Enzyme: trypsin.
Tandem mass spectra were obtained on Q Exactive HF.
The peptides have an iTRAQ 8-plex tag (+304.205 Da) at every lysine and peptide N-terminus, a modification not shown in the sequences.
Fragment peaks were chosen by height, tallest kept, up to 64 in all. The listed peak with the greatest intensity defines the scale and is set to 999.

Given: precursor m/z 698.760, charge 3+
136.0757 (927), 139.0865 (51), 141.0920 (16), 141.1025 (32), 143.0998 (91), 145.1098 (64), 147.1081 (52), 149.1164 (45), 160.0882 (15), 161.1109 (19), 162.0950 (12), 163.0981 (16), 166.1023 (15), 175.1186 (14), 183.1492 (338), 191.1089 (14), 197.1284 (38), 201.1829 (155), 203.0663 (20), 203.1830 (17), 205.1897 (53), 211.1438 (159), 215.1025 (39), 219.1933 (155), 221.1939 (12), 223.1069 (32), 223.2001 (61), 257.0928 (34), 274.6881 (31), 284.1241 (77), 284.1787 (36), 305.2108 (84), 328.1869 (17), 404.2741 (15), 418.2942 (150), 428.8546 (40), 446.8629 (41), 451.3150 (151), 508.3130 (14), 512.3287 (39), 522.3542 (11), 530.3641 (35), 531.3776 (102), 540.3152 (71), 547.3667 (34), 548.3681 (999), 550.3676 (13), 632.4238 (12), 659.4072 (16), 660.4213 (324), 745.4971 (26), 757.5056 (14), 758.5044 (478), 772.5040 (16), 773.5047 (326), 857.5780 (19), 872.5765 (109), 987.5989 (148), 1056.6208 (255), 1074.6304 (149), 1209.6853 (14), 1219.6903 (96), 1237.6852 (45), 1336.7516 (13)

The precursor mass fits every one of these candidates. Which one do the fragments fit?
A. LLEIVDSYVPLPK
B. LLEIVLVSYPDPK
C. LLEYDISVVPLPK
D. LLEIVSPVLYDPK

Which one? A, LLEIVDSYVPLPK. Matches (b and y ions) = 14 for A, 8 for B, 10 for C and 8 for D.

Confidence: 99%
Peak assignments:
548.37 y2
136.08 Y immonium
758.50 y4
183.15 int. PL-CO
773.50 b4
660.42 b3
1056.62 b7-H2O
211.14 int. PL
451.32 y1
418.29 b1
1074.63 b7
987.60 b6
872.58 b5
531.38 b2
1219.69 b8-H2O
305.21 whole tag
1237.69 b8
215.10 int. VD
197.13 int. VP
274.69 y2 2+
203.07 int. DS
857.58 y5
328.19 int. IVD
1336.75 b9
632.42 a3